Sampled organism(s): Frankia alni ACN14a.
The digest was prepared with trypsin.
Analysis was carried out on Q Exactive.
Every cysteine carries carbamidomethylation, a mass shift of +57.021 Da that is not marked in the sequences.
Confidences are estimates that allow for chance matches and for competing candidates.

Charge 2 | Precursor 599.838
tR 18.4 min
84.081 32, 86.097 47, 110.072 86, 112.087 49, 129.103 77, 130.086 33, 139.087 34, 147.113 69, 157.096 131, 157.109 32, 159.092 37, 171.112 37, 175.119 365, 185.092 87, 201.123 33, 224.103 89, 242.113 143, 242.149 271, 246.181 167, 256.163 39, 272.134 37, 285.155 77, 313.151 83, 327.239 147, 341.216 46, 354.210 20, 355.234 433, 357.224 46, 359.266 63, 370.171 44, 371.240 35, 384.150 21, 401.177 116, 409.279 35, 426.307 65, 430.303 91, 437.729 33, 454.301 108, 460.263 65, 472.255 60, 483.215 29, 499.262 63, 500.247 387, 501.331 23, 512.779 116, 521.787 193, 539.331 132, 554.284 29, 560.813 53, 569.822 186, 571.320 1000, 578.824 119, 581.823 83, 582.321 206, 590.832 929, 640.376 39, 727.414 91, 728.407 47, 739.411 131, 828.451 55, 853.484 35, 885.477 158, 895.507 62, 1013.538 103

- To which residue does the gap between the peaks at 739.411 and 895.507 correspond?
  A gap of 156.096 fits arginine (R), residue mass 156.101.

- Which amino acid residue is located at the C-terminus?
  R (arginine).

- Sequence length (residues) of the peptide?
  10 residues in total.

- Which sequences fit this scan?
  SLRLPGDRER [99%]

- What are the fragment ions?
  imm(L/I) = 86.097, imm(R-NH3) = 112.087, y1-H2O = 157.109, y1 = 175.119, b2 = 201.123, b3 = 357.224, internal DRE = 401.177, y3 = 460.263, b9++ = 512.779, parent-H2O++ = 590.832, b7 = 739.411, b8 = 895.507

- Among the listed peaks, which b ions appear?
  b2, b3, b7, b8 and b9.

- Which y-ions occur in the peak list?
  y1 and y3.